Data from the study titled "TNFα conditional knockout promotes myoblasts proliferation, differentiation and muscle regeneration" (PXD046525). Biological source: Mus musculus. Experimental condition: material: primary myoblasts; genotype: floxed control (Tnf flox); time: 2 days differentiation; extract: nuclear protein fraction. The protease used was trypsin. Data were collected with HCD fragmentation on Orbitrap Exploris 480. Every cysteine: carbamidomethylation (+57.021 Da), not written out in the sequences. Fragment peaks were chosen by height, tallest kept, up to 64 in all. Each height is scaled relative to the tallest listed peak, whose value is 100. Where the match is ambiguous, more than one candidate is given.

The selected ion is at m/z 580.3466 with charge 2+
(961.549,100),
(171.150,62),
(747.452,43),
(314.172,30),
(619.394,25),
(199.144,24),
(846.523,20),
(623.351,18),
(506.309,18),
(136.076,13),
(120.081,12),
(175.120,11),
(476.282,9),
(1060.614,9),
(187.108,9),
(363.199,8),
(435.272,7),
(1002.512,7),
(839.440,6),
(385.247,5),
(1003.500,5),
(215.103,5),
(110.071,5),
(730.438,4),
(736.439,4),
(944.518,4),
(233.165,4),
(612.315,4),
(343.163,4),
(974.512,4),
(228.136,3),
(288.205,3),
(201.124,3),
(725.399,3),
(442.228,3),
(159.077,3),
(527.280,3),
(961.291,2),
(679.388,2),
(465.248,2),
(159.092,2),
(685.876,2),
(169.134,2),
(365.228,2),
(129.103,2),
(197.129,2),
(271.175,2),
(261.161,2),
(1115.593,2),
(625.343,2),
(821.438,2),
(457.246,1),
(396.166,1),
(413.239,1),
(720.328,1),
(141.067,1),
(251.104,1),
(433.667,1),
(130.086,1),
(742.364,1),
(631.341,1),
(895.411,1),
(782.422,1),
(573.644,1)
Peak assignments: 120.081 imm(F), 171.150 a2+, 175.120 y1+, 187.108 int(VD-CO), 199.144 b2+, 215.103 int(VD), 228.136 int(VQ), 233.165 int(FL-CO), 261.161 int(FL), 271.175 y2-NH3+, 288.205 y2+, 314.172 b3+, 343.163 int(DVQ), 385.247 a4+, 413.239 b4+, 435.272 y3+, 442.228 int(VDVQ), 506.309 y4+, 619.394 y5+, 747.452 y6+, 846.523 y7+, 944.518 y8-NH3+, 961.549 y8+, 1060.614 y9+
Matches:
1) VVDVQLAFLR | confident, 99%
Modified residues: none
Elemental formula: C54H90N14O14
Precursor error: +2.2 ppm
Intensity explained: 75%
Backbone bonds with an ion: 9 of 9
From protein: Collagen alpha-1(III) chain (Col3a1, P08121)
Protein positions: 1347-1356
Organism: Mus musculus
Precursor neutral mass: 1158.679 Da
Residues whose order the peaks leave open: none